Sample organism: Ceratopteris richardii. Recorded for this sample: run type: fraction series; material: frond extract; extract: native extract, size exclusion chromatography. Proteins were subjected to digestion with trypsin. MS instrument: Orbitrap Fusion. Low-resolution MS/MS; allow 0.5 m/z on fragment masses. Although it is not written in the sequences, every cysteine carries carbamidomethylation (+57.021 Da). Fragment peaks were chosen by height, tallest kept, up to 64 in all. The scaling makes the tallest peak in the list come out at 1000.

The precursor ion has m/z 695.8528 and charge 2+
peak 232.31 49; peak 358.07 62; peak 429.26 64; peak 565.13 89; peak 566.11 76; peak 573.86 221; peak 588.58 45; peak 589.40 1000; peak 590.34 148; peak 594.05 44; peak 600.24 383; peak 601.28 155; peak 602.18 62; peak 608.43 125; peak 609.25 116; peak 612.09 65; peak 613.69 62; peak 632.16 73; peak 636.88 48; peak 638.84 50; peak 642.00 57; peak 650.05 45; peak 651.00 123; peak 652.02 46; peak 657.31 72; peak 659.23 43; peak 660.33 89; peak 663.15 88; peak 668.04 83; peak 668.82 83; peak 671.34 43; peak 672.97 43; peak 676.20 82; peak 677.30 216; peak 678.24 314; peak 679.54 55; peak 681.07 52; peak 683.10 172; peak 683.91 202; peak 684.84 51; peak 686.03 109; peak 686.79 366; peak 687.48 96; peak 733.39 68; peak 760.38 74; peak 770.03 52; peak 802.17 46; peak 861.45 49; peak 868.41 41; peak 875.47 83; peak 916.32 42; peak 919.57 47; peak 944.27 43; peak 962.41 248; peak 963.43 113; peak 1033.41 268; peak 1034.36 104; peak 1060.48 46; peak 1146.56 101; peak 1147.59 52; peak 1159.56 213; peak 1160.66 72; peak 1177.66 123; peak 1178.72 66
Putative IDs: {"MLIASDTEQAVGR": "very high, 99%"}
Mods: none | Molecular formula: C57H99N17O21S | Calculated mass: 1389.6922 Da | Backbone bonds with an ion: 9 of 12 | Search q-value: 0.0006 | From protein: Flavodoxin-like domain-containing protein (KP509_36G044100, A0A8T2QC15) | Residues: 562-574 | Taxon: Ceratopteris richardii | Residues the ladder does not order: M1-L2, Q9-A10, G12-R13
Peak identities:
232.31,y2
358.07,b3
429.26,b4
573.86,y11^2
659.23,y6
686.79,precursor-H2O^2
760.38,y7
861.45,b8
875.47,y8
962.41,y9
963.43,y9 13C
1033.41,y10
1034.36,y10 13C
1060.48,b10
1146.56,y11
1147.59,y11 13C
1159.56,b11
1160.66,b11 13C